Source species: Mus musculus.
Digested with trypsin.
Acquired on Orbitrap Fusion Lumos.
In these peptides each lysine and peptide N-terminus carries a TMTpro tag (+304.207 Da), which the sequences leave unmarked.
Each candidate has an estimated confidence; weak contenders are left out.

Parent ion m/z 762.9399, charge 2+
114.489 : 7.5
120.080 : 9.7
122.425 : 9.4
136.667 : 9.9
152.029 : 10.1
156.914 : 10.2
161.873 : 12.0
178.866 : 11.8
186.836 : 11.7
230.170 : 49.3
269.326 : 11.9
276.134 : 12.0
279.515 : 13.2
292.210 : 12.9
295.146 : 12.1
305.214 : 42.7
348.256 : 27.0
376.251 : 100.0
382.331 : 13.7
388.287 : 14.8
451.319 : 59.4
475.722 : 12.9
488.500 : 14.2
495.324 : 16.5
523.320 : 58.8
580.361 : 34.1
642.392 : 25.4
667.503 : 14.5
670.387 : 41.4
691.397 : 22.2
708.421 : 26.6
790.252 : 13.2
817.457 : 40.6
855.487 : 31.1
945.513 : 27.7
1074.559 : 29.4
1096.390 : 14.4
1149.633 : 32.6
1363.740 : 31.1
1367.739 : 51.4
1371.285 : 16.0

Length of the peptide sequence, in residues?
The peptide is 7 residues long.

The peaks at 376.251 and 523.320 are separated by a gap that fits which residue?
The residue mass of phenylalanine (F) is 147.068, which matches the gap of 147.069.

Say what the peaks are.
y1 +K (451.319), y2 +E (580.361), y3 +Q (708.421), y4 +F (855.487), y6 +FF (1149.633), b1 +A (376.251), b2 +F (523.320), b3 +F (670.387), b4 +F (817.457), b5 +Q (945.513), b6 +E (1074.559), y3-NH3 (691.397), a1 (348.256), a2 (495.324), a3 (642.392), internal FQ (276.134), internal FF (295.146), Imm-F (120.080), tag ion (305.214)

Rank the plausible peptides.
AFFFQEK
How sure: 99%

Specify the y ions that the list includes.
y1, y2, y3, y4 and y6.

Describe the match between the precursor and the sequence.
The theoretical value, m/z 762.9389, yields a relative error of +1.2 ppm.